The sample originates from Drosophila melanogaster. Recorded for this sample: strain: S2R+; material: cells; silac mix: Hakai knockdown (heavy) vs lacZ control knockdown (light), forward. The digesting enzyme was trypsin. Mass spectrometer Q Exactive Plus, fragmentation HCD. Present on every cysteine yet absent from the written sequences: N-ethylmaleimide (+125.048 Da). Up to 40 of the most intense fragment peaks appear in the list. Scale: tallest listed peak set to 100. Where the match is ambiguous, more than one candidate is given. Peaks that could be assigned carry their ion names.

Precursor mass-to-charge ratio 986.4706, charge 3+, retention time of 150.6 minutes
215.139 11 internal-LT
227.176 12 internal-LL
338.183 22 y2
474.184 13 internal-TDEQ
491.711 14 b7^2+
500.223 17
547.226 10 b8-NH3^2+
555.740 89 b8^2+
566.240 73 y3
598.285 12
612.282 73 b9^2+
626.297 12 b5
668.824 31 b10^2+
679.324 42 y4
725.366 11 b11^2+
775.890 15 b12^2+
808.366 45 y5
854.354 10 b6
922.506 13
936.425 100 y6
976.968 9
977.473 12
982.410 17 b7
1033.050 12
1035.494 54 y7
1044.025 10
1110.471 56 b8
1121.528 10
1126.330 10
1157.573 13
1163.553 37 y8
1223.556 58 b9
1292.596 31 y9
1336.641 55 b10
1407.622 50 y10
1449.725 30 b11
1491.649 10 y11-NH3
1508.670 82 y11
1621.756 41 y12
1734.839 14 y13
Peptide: M[Oxidation]VHELCQQLLLTDEQVQELCYR (prob. 99%)
Chemical formula: C127H201N33O42S3; Bonds covered: 16 of 21; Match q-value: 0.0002; Protein match: Phosphotransferase (Hex-A, Q9W330); Position in protein: 94-115; Measured neutral mass: 2956.390 Da; Stretches of unproven order: M1-L5, Y21-R22